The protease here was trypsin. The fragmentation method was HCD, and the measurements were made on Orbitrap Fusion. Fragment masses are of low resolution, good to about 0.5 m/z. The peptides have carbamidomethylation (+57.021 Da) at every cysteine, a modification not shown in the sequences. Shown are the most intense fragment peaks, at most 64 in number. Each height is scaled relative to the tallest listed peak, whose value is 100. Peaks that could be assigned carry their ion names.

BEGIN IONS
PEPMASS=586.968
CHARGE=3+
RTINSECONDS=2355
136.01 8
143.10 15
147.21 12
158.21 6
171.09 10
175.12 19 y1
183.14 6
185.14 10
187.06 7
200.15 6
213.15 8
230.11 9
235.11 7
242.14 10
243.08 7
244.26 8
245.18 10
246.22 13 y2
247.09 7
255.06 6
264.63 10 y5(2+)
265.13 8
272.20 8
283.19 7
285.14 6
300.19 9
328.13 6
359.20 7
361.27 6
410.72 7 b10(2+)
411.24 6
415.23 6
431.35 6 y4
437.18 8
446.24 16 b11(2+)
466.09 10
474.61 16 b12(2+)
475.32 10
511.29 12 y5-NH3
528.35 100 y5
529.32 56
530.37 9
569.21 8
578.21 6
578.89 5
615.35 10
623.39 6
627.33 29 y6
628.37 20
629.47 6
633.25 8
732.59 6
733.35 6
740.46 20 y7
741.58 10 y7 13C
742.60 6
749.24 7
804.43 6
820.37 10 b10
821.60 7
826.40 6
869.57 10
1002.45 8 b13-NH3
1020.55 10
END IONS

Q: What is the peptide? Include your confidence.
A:
1. QPHSGGAGGAAGALVPGQAR, high

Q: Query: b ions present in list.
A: b10, b11 and b12.